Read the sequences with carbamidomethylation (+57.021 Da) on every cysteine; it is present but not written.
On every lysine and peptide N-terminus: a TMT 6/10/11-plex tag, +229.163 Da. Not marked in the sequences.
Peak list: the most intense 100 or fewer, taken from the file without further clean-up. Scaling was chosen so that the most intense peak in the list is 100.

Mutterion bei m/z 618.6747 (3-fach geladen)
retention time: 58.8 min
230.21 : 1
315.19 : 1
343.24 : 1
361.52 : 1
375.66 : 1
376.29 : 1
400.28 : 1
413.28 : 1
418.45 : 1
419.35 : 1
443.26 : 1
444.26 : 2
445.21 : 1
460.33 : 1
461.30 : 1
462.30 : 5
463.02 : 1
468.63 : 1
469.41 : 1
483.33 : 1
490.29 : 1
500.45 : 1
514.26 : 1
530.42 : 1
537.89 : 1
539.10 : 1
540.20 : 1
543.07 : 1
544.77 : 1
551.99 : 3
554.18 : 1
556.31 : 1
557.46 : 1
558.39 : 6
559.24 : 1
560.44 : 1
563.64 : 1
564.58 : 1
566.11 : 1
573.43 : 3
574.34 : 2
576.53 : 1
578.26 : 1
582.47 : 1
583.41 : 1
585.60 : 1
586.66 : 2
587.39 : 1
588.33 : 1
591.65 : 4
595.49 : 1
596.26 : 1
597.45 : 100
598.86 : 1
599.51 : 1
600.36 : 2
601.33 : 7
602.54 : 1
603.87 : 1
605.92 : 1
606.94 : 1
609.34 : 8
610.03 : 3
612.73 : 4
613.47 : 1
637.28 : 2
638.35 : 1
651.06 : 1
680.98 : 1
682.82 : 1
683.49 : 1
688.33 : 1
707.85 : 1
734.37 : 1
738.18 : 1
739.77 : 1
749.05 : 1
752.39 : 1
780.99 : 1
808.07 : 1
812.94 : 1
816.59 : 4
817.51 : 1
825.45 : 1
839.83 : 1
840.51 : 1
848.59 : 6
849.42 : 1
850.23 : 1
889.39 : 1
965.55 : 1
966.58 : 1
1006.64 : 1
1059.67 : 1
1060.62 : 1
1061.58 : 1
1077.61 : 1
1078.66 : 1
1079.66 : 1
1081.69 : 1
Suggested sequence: KYSQHDM[+15.9949]NK, high, 90%
Modifications: oxidation on M7 | Precursor mass error: -2.8 ppm | Bond coverage: 2 of 8 | Source protein: Annexin A1 (Anxa1, P07150) | Residues: 242-250 | Precursor neutral mass: 1853.002 Da | Residues the ladder does not order: K1-H5, M7-K9
Peak assignments: b5++ at 551.99, b6++ at 609.34, prec-H2O+++ at 612.73

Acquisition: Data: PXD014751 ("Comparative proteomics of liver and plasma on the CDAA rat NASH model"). The origin of the sample is Rattus norvegicus. Rats were fed a choline-deficient L-amino acid-defined (CDAA) diet with cholesterol to induce NASH or a choline-supplemented (CSAA) control diet, and liver and plasma were profiled by TMT proteomics at 12 weeks to find fibrosis-predictive plasma biomarkers. Healthy and diseased animals were distributed equally across TMT plexes, and the results were integrated with liver RNA-Seq and histology. Digestion was done with trypsin. The spectra come from Orbitrap Fusion Lumos, and fragmentation was by CID. Fragment masses are of low resolution, good to about 0.5 m/z.